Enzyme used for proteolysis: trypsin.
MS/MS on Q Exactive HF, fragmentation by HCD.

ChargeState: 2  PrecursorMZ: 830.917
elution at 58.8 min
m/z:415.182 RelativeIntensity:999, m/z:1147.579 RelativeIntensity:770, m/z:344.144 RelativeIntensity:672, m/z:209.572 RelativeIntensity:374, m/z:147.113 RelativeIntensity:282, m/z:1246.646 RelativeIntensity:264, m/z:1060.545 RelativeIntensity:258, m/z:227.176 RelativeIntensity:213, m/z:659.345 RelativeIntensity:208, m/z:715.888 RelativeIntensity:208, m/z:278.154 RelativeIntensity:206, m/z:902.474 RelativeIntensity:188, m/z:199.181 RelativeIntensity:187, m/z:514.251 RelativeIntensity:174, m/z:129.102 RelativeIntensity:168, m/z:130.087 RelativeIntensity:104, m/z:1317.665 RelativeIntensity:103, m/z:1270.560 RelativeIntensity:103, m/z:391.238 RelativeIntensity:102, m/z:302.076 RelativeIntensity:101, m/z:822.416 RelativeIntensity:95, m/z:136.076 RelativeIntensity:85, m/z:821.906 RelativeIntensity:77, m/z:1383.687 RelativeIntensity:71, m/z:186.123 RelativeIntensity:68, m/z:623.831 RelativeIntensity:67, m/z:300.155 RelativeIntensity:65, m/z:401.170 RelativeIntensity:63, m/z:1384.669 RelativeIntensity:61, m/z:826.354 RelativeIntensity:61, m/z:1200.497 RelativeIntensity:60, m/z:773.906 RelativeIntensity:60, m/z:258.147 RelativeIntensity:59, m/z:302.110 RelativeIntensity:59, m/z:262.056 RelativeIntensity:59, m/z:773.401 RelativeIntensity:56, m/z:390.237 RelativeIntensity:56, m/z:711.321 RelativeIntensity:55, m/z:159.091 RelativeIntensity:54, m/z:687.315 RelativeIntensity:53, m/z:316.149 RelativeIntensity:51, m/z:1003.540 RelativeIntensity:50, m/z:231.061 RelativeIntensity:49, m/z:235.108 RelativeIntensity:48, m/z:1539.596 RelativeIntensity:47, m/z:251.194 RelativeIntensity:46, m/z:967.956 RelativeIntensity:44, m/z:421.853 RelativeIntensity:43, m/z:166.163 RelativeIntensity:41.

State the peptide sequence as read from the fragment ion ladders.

Precursor neutral mass is 1659.819 Da (m/z 830.917, charge state 2+).

y ladder, starting at 19.018 for water plus a proton, read from the C-terminus:
y1 147.113: +128.095 = K
y2 278.154: +131.041 = M
y3 391.238: +113.084 = L/I
y ion 902.474: +511.236 = unidentified residues
y ion 1060.545: +158.071 = a gap (could be A + S, or G + T, in either order)
y ion 1147.579: +87.034 = S
y ion 1246.646: +99.067 = V
Beyond the last y ion, up to the whole peptide (MH+): 414.18 = unidentified residues

The b-ion series, read from the N-terminus, with a start of 1.007 (one proton):
b2 231.061: +230.054 = maybe D + D
b3 344.144: +113.083 = L/I
b4 415.182: +71.038 = A
b5 514.251: +99.069 = V
b ion 1383.687: +869.436 = unidentified residues
MH+ less water exceeds the last b ion by 259.13, corresponding to a gap (could be K + M, in either order)

These steps get as far as <gap 230.054>LAVS<gap 158.071><gap 511.236>LMK, leaving the gaps open. L stands for leucine or isoleucine, which have the same mass.

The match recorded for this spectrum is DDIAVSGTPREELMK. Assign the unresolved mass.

- DD: calculated 230.054, observed 230.054
- GT: calculated 158.069, observed 158.071
- PREE: calculated 511.239, observed 511.236
Its calculated mass is 1659.814 Da, and the precursor gives 1659.819.

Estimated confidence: 0.99
Ions assigned: 129.102 (y1-H2O) | 130.087 (y1-NH3) | 147.113 (y1) | 231.061 (b2) | 258.147 (int. AVS) | 278.154 (y2) | 300.155 (int. DIA) | 316.149 (a3) | 344.144 (b3) | 391.238 (y3) | 415.182 (b4) | 514.251 (b5) | 623.831 (y11++) | 659.345 (y12++) | 715.888 (y13++) | 773.401 (y14++) | 773.906 (y14++ isotope) | 821.906 (parent-H2O++) | 902.474 (y7) | 1060.545 (y9) | 1147.579 (y10) | 1246.646 (y11) | 1383.687 (b13)